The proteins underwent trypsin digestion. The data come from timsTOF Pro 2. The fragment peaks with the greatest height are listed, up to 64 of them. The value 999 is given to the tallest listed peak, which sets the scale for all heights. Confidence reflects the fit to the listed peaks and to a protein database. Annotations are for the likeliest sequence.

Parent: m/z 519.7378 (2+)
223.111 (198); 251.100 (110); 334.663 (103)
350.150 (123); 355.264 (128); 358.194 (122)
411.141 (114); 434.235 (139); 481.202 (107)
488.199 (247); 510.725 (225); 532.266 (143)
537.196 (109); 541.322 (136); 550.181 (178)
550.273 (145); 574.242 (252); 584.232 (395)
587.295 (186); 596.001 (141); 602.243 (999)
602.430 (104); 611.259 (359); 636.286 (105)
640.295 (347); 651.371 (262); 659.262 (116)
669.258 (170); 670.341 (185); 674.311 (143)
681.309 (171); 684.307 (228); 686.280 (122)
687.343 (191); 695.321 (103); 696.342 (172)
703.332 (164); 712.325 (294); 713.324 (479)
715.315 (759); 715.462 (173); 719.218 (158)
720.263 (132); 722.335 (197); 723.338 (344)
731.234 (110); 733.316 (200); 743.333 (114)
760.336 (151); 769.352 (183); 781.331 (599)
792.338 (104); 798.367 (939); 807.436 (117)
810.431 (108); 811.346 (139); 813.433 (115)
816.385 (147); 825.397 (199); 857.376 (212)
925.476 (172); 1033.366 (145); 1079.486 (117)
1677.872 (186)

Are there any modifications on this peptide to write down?
No, there is none to report.

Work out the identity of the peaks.
y2 +GF	223.11
y6	681.31
b5	602.24
b6 +L	715.32
b7 +T	816.39
b5-H2O	584.23
b7-H2O	798.37
internal KDDE	488.20

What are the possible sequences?
NKDDELTGF (near certain)